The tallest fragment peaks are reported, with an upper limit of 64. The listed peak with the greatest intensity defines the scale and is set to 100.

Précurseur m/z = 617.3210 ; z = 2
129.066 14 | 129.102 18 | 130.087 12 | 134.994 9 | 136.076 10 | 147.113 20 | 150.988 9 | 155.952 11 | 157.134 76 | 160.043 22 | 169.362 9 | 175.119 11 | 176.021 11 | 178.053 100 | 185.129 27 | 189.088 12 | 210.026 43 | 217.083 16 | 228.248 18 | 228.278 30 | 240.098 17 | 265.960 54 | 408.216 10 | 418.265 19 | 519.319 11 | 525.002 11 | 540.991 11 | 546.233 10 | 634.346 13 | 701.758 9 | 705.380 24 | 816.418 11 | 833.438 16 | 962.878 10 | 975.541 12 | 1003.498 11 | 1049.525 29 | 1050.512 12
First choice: ALSEQADTSAIK - secure, 99%
Modified residues: none | Formula: C51H88N14O21 | Calculated mass: 1232.6248 Da | Error: +2.1 ppm | Explained intensity: 37% | Bonds covered: 7 of 11 | Observed mass: 1232.627 Da | Order not fixed by the main ion series: A1-L2, S3-E4, S9-I11
Assignments:
y1-H2O	129.102
y1-NH3	130.087
y1	147.113
a2	157.134
b2	185.129
y8-H2O(2+)	408.216
y4	418.265
y5	519.319
y6	634.346
y7	705.380
y8-NH3	816.418
y8	833.438
y10	1049.525

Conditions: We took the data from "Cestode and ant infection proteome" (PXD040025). Species of origin: Temnothorax nylanderi. Digestion protease: trypsin. The peptide ions were fragmented by HCD; the mass spectrometer was Q Exactive HF.